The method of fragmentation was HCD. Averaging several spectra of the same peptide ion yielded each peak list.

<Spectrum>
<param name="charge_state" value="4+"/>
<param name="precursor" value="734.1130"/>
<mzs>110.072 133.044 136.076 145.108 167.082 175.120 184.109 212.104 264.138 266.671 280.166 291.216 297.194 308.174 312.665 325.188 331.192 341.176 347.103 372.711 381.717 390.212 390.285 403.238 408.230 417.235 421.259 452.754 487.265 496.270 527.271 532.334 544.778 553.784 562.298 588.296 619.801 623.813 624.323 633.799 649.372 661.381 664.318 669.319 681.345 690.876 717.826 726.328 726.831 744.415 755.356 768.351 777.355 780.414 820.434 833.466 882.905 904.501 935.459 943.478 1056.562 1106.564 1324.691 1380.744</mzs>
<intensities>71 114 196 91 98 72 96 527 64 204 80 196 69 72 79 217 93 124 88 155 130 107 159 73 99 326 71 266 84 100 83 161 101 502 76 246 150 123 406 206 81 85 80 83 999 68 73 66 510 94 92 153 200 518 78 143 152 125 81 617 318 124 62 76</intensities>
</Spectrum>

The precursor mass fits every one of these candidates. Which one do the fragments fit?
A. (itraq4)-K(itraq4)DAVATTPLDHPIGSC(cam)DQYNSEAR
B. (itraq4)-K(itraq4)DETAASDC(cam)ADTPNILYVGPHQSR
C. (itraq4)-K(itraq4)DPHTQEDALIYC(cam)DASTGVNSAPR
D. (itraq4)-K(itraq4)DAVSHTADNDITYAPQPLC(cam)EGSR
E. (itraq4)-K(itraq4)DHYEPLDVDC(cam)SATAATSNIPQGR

B; (itraq4)-K(itraq4)DETAASDC(cam)ADTPNILYVGPHQSR. Matched b and y ions per candidate: 3 for A, 30 for B, 3 for C, 3 for D and 5 for E.

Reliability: confident
Fragment annotation:
mz,ion
110.072,imm(H)
133.044,imm(C(cam))
136.076,imm(Y)
145.108,tag ion
175.120,y1
184.109,internal PN-CO
212.104,internal PN
264.138,y4++
266.671,b2++
312.665,y5++
325.188,internal PNI
331.192,b3++
341.176,y6++
347.103,internal DC(cam)A
372.711,b4-H2O++
381.717,b4++
390.212,y3
408.230,b5-H2O++
417.235,b5++
452.754,b6++
487.265,b7-H2O++
496.270,b7++
527.271,y4
532.334,b2
544.778,b8-H2O++
553.784,b8++
624.323,y5
633.799,b9++
661.381,b3
664.318,y6-NH3
669.319,b10++
681.345,y6
690.876,y12++
717.826,b11-H2O++
726.831,b11++
744.415,b4-H2O
768.351,b12-H2O++
777.355,b12++
780.414,y7
833.466,b5
882.905,b14++
904.501,b6
943.478,y8
1056.562,y9
1106.564,b8
1380.744,y12